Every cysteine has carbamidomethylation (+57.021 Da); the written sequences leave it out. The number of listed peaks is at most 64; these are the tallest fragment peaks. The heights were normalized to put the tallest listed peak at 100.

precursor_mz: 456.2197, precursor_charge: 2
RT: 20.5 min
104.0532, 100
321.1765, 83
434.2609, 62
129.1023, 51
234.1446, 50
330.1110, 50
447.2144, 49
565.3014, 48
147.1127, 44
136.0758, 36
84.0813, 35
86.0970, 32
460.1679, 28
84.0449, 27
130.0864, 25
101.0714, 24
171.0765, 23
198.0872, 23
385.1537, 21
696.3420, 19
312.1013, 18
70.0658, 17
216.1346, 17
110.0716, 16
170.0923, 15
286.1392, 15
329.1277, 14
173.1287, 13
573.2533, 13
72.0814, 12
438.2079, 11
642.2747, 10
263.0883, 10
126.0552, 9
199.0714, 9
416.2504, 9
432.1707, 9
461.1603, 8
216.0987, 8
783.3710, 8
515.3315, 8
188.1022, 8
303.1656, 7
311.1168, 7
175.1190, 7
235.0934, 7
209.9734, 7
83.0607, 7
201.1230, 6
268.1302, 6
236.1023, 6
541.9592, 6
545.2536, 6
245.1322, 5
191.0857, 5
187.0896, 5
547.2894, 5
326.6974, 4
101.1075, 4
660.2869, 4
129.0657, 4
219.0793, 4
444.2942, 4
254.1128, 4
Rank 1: QSMMLSSK (high)
Molecular formula: C36H66N10O13S2 | Precursor mass error: -0.4 ppm | Bonds covered: 7 of 7 | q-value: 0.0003 | Measured neutral mass: 910.425 Da | Order not fixed by the main ion series: none
Ion assignments:
84.0449: Imm-Q-NH3
84.0813: Imm-K-NH3
86.0970: Imm-L/I
101.0714: a1
101.1075: Imm-K
104.0532: Imm-M
129.1023: y1-H2O
130.0864: y1-NH3
147.1127: y1
173.1287: internal-LS-CO
188.1022: a2
191.0857: internal-SM-CO
198.0872: b2-H2O
199.0714: b2-NH3
201.1230: internal-LS
216.0987: b2
216.1346: y2-H2O
219.0793: internal-SM
234.1446: y2
235.0934: internal-MM-CO
245.1322: internal-ML
263.0883: internal-MM
303.1656: y3-H2O
321.1765: y3
329.1277: b3-H2O
330.1110: b3-NH3
416.2504: y4-H2O
434.2609: y4
447.2144: prec-H2O++
460.1679: b4-H2O
547.2894: y5-H2O
565.3014: y5
573.2533: b5-H2O
660.2869: b6-H2O
696.3420: y6
783.3710: y7

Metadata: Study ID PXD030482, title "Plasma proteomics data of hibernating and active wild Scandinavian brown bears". The sample material stems from Ursus arctos arctos. The protease used was trypsin. Instrument used: Q Exactive HF. Fragmentation used: HCD.